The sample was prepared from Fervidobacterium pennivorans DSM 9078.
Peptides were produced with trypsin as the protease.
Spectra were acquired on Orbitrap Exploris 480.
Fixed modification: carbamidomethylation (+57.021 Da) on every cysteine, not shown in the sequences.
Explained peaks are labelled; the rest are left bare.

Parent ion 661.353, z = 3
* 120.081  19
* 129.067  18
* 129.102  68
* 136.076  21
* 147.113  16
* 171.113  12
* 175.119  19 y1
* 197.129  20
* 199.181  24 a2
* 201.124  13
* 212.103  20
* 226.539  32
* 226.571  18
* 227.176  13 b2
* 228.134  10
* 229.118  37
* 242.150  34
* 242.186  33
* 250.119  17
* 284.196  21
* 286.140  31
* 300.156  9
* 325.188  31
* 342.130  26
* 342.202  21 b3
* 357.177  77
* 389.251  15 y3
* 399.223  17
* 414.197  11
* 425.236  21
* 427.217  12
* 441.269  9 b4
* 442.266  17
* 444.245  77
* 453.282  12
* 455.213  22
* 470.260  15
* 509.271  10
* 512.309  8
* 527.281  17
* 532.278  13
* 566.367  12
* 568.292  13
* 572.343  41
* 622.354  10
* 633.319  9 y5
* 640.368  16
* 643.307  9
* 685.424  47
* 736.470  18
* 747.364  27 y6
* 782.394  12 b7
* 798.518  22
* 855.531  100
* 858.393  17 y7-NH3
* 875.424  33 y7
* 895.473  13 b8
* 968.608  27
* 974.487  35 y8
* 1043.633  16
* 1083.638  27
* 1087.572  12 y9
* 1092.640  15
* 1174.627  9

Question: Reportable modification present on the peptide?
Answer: No, none to report.

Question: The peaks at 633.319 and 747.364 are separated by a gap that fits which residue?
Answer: The gap amounts to 114.045; the matching residue is asparagine (N) at residue mass 114.043.

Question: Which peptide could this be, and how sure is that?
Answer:
1. ILDVPEDIIVQNEDITR: 0.99